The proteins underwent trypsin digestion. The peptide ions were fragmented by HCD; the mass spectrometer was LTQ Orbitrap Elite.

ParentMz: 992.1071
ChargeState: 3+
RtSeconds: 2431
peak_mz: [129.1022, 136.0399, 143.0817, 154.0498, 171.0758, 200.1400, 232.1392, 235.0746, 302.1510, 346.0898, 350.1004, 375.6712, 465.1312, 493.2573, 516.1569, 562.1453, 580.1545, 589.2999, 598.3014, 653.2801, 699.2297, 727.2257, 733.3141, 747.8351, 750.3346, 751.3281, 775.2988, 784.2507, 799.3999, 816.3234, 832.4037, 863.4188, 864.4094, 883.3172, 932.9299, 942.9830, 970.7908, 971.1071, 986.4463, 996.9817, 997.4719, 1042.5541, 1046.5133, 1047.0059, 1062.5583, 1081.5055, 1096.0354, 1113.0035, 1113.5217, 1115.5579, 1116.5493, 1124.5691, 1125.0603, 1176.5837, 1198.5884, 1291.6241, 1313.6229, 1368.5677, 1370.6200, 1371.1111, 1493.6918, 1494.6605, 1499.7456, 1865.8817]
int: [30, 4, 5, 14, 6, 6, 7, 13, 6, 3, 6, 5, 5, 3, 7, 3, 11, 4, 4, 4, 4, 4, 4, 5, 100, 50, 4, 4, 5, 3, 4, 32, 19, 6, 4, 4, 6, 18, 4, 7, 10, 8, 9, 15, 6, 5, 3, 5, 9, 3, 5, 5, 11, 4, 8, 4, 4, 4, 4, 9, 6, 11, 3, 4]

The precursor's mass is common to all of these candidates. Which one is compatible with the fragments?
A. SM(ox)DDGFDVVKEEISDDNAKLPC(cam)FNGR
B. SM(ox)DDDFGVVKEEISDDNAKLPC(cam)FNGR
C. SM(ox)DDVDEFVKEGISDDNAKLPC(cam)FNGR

Choose B, SM(ox)DDDFGVVKEEISDDNAKLPC(cam)FNGR.

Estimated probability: 0.99
Fragment annotation: 750.33 y6 | 863.42 y7 | 1047.01 y18 2+ isotope | 235.07 b2 | 580.15 b5 | 1371.11 y24 2+ isotope | 1046.51 y18 2+ | 996.98 y17 2+ | 232.14 y2 | 516.16 b5-CH4SO | 1493.69 y13 | 883.32 b8 | 350.10 b3 | 1062.56 y9 | 171.08 b2-CH4SO | 200.14 internal AK | 1113.00 b20 2+ | 375.67 y6 2+ | 465.13 b4 | 1124.57 y20 2+ | 784.25 b7 | 653.28 y5 | 733.31 y6-NH3 | 699.23 a6 | 727.23 b6 | 1370.62 y24 2+ | 1291.62 y11 | 986.45 precursor-NH3 3+ | 1368.57 b12 | 932.93 y16 2+ | 1176.58 y10 | 346.09 internal DDD | 562.15 b5-H2O | 493.26 y4 | 1115.56 y20-H2O 2+ | 1096.04 y19 2+